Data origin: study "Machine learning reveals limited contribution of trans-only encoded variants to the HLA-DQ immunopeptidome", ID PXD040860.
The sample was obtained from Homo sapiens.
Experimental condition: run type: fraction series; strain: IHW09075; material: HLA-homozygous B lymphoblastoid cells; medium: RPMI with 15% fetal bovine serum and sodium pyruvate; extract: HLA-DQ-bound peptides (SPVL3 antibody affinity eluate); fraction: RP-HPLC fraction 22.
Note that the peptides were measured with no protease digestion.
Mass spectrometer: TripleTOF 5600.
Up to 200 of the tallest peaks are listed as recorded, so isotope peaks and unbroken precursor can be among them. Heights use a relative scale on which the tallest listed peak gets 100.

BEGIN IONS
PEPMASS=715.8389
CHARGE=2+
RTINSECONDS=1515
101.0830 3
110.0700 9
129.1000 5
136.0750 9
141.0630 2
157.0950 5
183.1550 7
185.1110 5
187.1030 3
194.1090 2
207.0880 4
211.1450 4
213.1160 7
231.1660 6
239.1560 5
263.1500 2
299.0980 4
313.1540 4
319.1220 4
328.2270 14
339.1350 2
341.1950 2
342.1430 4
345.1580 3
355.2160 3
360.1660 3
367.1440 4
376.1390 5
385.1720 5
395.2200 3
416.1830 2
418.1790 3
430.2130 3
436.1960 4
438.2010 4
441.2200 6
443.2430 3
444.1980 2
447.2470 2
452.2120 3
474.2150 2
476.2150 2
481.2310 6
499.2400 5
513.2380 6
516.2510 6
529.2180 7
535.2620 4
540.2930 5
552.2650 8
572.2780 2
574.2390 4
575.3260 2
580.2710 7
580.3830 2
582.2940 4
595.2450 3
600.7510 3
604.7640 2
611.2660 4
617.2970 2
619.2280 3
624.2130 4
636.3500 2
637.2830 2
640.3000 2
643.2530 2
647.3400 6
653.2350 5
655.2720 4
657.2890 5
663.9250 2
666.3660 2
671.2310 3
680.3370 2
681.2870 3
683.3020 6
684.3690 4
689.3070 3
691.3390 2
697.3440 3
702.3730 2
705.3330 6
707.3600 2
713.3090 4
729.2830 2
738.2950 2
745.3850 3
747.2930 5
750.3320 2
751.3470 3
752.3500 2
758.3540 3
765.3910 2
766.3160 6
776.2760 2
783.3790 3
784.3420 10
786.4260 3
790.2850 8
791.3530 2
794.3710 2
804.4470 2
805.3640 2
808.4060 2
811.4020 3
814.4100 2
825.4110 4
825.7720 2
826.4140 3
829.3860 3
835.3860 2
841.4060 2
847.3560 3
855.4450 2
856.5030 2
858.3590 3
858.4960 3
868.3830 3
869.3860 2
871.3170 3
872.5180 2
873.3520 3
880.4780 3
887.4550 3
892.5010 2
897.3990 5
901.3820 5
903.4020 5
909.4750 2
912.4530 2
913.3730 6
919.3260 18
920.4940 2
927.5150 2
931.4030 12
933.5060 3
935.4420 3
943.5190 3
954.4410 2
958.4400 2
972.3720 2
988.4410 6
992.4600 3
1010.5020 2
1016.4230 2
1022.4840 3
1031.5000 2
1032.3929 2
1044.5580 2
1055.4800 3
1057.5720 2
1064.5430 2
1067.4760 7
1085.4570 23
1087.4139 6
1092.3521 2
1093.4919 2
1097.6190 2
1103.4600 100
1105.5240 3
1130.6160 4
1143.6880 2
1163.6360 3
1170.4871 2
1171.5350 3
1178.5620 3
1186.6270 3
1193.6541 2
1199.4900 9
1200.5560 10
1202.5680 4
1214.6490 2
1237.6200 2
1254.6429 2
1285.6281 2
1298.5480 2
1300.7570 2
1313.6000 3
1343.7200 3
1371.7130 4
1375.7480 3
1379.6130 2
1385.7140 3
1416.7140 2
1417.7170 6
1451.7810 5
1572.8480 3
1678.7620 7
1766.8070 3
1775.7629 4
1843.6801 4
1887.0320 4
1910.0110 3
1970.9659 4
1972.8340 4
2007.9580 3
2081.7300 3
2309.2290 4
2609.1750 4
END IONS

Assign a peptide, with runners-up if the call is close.
* AIEEHCTFGDPIV: 99%

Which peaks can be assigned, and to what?
110.0700 [immonium H]; 231.1660 [y2]; 328.2270 [y3]; 342.1430 [b6^2]; 443.2430 [y4]; 580.2710 [b5]; 600.7510 [b11^2]; 647.3400 [y6]; 657.2890 [b12^2]; 680.3370 [y12^2]; 683.3020 [b6]; 766.3160 [b7-18]; 784.3420 [b7]; 903.4020 [a8]; 913.3730 [b8-18]; 931.4030 [b8]; 988.4410 [b9]; 1085.4570 [b10-18]; 1103.4600 [b10]; 1313.6000 [b12]

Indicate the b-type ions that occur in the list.
b5, b6, b7, b8, b9, b10, b11 and b12.